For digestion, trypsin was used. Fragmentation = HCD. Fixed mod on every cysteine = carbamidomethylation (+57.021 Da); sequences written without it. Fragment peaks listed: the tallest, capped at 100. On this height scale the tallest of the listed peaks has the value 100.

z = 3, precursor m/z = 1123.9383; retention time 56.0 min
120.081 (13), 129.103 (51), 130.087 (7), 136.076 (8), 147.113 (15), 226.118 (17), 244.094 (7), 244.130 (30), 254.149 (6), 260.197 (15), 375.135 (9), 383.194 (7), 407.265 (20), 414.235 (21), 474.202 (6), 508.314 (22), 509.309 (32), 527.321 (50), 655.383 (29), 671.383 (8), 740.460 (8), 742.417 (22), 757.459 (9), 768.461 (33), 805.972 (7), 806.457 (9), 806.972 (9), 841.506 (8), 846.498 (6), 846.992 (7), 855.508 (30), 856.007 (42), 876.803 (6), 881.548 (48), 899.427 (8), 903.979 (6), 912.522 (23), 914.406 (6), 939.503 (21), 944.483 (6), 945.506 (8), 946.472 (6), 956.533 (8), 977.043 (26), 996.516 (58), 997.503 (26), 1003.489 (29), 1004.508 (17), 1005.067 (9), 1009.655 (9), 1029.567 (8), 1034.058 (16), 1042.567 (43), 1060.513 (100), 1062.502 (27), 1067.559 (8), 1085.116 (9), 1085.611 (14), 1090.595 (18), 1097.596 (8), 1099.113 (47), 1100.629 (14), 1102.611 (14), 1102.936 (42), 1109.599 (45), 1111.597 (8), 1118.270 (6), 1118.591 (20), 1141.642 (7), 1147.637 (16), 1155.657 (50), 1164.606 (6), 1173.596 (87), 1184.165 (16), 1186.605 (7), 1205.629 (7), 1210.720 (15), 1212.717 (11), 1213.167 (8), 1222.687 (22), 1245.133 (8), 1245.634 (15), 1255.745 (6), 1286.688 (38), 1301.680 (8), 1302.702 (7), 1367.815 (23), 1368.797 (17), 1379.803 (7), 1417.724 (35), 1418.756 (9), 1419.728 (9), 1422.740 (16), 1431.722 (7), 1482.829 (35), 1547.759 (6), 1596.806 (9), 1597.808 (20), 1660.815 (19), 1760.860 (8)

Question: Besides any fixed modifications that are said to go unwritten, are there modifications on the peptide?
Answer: Yes, the peptide has oxidation on M24.

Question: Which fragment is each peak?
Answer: y1 (147.11), y2 (260.20), y3 (407.27), y4 (508.31), y5 (671.38), y6 (742.42), y8 (946.47), y9 (1003.49), y10 (1060.51), y11 (1173.60), y12 (1286.69), y13 (1417.72), y15 (1660.82), y17(2+) (944.48), y22(2+) (1245.13), y23(2+) (1301.68), b4 (414.24), b5 (527.32), b6 (655.38), b7 (768.46), b8 (881.55), b9 (1009.66), b12 (1367.82), b13 (1482.83), b14(2+) (805.97), b15(2+) (855.51), b16(2+) (912.52), b17(2+) (977.04), b18(2+) (1042.57), b19(2+) (1099.11), b20(2+) (1155.66), b21(2+) (1184.17), y1-H2O (129.10), y1-NH3 (130.09), y10-CH4SO (996.52), y11-CH4SO (1109.60), y12-CH4SO (1222.69), y15-CH4SO (1596.81), b5-H2O (509.31), b15-H2O(2+) (846.50), b15-NH3(2+) (846.99), b18-NH3(2+) (1034.06), b19-NH3(2+) (1090.60), b26-H2O(2+) (1422.74), p-CH4SO(3+) (1102.61), p-NH3(3+) (1118.27), internal-NE (244.09), internal-DK (244.13), internal-NEM (375.14), internal-NMLD (474.20), imm(F) (120.08), imm(Y) (136.08), b15(2+) M+1 (856.01), y22(2+) M+1 (1245.63)

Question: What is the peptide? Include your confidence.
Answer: VADKIQLIKNMLDKVNEMIIGGGM(ox)AYTFLK - 99%

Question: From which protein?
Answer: Phosphoglycerate kinase 2 (PGK2, P07205), residues 217 to 246.